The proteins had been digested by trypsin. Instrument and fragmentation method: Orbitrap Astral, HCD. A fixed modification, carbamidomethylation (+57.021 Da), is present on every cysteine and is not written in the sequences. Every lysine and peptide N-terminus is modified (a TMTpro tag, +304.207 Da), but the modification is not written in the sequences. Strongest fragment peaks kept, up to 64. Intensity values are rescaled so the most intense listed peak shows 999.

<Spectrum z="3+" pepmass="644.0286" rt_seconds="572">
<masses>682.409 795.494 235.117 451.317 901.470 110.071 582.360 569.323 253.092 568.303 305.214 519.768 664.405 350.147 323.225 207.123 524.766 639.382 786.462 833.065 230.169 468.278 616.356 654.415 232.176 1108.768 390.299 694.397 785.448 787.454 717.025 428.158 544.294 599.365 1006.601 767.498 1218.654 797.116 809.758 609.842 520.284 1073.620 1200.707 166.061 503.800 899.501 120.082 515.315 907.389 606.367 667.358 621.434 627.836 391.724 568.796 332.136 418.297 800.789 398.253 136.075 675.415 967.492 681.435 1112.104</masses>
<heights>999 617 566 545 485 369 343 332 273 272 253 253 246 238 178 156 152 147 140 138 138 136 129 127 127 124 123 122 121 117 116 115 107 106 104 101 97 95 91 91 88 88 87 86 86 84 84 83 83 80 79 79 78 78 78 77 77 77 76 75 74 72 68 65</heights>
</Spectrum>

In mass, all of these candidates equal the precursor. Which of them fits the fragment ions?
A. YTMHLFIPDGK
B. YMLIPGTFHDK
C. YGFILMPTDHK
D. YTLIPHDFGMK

The answer is D. Counting the matched b and y ions gives 3 for A, 3 for B, 3 for C and 12 for D.

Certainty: 0.99
Explained peaks: b3 (682.409), b4 (795.494), internal PH (235.117), y1 (451.317), y5 (901.470), H immonium (110.071), y2 (582.360), b2 (569.323), internal HD (253.092), y7(2+) (568.303), tag ion (305.214), y6(2+) (519.768), b3-H2O (664.405), internal PHD (350.147), internal PH-CO (207.123), y3 (639.382), y4 (786.462), b1 (468.278), a3 (654.415), a4 (767.498), F immonium (120.082), b6(2+) (515.315), Y immonium (136.075)